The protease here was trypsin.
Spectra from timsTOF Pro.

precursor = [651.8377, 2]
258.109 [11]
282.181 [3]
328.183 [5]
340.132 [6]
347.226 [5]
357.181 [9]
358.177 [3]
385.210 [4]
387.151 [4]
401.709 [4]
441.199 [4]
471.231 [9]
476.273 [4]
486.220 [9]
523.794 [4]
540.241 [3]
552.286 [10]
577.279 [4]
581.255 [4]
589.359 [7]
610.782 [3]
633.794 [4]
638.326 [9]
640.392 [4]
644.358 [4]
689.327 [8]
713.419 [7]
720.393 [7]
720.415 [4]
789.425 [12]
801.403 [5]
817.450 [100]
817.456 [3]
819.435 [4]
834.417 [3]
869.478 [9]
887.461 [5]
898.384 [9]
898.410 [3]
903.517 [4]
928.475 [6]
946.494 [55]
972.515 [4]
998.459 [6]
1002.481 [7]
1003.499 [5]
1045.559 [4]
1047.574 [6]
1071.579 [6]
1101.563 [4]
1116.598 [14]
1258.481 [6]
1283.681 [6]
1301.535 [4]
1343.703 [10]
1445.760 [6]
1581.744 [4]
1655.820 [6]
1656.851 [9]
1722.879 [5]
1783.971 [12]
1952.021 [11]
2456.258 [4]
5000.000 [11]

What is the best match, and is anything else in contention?
GEAVEPMLESLK (99%)

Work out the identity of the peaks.
y3 347.226
y4 476.273
y5 589.359
y6 720.393
y7 817.450
y8 946.494
y9 1045.559
y10 1116.598
b3 258.109
b4 357.181
b5 486.220
y8-H2O 928.475
internal EPML 471.231